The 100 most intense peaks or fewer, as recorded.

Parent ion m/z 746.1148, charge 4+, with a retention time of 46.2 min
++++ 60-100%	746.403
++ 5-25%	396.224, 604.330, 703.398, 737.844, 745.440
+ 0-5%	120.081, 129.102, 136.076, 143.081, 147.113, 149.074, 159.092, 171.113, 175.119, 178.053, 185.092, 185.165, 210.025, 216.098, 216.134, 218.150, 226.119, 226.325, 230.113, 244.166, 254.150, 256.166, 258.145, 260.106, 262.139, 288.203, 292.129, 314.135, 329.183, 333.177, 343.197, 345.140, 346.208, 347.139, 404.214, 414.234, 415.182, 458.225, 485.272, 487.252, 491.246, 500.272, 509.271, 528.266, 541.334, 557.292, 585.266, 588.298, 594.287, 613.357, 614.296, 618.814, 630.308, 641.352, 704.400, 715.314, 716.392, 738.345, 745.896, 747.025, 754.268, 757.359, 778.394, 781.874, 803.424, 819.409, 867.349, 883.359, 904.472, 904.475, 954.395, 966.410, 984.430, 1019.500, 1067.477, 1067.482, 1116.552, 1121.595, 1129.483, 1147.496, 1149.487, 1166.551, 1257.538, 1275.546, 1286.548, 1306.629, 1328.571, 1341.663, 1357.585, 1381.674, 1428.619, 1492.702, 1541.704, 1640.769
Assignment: MQSKPGEDFEHAALVPQPDTSKTPQDK
Certainty: 99%
Other possibilities: none
Mods: none | Elemental formula: C128H201N35O45S | Calculated mass: 2980.4237 Da | Precursor error: +2.2 ppm | Explained intensity: 12% | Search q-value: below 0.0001 | Protein match: Microtubule-associated protein 2 (Map2, P15146) | Order not shown by the fragments: M1-Q2, K4-E10, P16-Q17, P24-Q25
Assigned peaks: 120.081 is Imm-F | 129.102 is y1-18 | 147.113 is y1 | 260.106 is b2 | 262.139 is y2 | 347.139 is b3 | 487.252 is y4 | 588.298 is y5 | 614.296 is y11-17^2 | 716.392 is y6 | 803.424 is y7 | 904.475 is y8 | 1019.500 is y9 | 1116.552 is y10 | 1149.487 is b10 | 1286.548 is b11 | 1341.663 is y12 | 1357.585 is b12 | 1428.619 is b13 | 1541.704 is b14 | 1640.769 is b15

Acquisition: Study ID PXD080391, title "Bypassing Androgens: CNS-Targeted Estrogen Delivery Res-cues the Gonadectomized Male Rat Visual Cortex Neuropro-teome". organism=Rattus norvegicus. Proteins were digested with trypsin. The measurements were made on Orbitrap Exploris 480.